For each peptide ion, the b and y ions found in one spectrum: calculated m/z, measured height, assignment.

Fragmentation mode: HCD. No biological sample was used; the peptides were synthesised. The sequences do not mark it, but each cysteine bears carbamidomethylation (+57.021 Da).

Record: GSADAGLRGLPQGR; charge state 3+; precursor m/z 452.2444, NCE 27
145.061 [127] "b(2)"
175.119 [19] "y(1)"
216.098 [8] "b(3)"
229.130 [47] "y(4)(2+)"
232.140 [11] "y(2)"
331.125 [23] "b(4)"
360.199 [12] "y(3)"
392.233 [14] "y(7)(2+)"
402.162 [5] "b(5)"
448.775 [24] "y(8)(2+)"
457.252 [157] "y(4)"
477.286 [275] "y(9)(2+)"
512.804 [608] "y(10)(2+)"
570.318 [850] "y(11)(2+)"
605.836 [1000] "y(12)(2+)"
627.357 [18] "y(6)"
649.352 [10] "y(13)(2+)"
898.474 [11] "b(10)"

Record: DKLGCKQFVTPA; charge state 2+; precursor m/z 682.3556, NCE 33
187.108 [1000] "y(2)"
244.129 [102] "b(2)"
288.155 [178] "y(3)"
357.213 [61] "b(3)"
414.235 [17] "b(4)"
415.713 [9] "b(7)(2+)"
489.247 [16] "b(8)(2+)"
504.253 [19] "y(9)(2+)"
538.781 [8] "b(9)(2+)"
574.265 [30] "b(5)"
589.305 [25] "b(10)(2+)"
637.832 [20] "b(11)(2+)"
702.360 [46] "b(6)"
830.419 [12] "b(7)"
977.487 [29] "b(8)"
1007.498 [20] "y(9)"
1076.556 [57] "b(9)"
1120.582 [11] "y(10)"
1177.603 [101] "b(10)"

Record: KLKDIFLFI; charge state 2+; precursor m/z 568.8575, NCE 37
132.102 [471] "y(1)"
242.186 [108] "b(2)"
279.170 [1000] "y(2)"
370.281 [142] "b(3)"
373.234 [81] "b(6)(2+)"
485.308 [145] "b(4)"
598.392 [330] "b(5)"
745.461 [796] "b(6)"
858.545 [665] "b(7)"
1005.613 [167] "b(8)"

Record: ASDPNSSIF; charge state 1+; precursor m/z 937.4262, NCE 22
274.103 [4] "b(3)"
371.156 [11] "b(4)"
453.234 [8] "y(4)"
485.199 [73] "b(5)"
567.277 [5] "y(5)"
572.231 [193] "b(6)"
659.263 [420] "b(7)"
664.330 [444] "y(6)"
772.347 [1000] "b(8)"
779.357 [112] "y(7)"
866.389 [5] "y(8)"

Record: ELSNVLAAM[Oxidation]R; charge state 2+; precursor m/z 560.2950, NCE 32
175.119 [223] "y(1)"
243.134 [192] "b(2)"
322.154 [43] "y(2)"
330.166 [30] "b(3)"
393.191 [233] "y(3)"
444.209 [71] "b(4)"
464.229 [706] "y(4)"
543.277 [109] "b(5)"
577.313 [1000] "y(5)"
676.381 [268] "y(6)"
790.424 [174] "y(7)"
877.456 [424] "y(8)"

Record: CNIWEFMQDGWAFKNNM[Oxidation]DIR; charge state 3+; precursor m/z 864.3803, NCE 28
175.119 [109] "y(1)"
275.081 [912] "b(2)"
288.203 [277] "y(2)"
388.165 [653] "b(3)"
527.261 [19] "y(8)(2+)"
574.244 [84] "b(4)"
664.308 [15] "y(5)"
684.330 [161] "y(11)(2+)"
703.287 [84] "b(5)"
741.843 [63] "y(12)(2+)"
778.351 [101] "y(6)"
805.873 [103] "y(13)(2+)"
871.393 [218] "y(14)(2+)"
906.446 [94] "y(7)"
944.927 [622] "y(15)(2+)"
1009.448 [594] "y(16)(2+)"
1053.515 [89] "y(8)"
1102.488 [1000] "y(17)(2+)"
1124.552 [119] "y(9)"
1159.030 [194] "y(18)(2+)"
1216.052 [24] "y(19)(2+)"
1367.652 [80] "y(11)"
1482.679 [22] "y(12)"

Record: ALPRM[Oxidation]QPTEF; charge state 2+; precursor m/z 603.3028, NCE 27
166.086 [157] "y(1)"
185.128 [256] "b(2)"
282.181 [21] "b(3)"
295.129 [97] "y(2)"
357.192 [46] "b(6)(2+)"
396.177 [24] "y(3)"
438.282 [20] "b(4)"
456.242 [98] "b(8)(2+)"
493.229 [323] "y(4)"
511.242 [1000] "y(8)(2+)"
520.763 [155] "b(9)(2+)"
567.784 [34] "y(9)(2+)"
585.318 [62] "b(5)"
713.376 [521] "b(6)"
810.429 [10] "b(7)"
911.477 [300] "b(8)"
924.424 [37] "y(7)"
1021.477 [811] "y(8)"
1040.519 [125] "b(9)"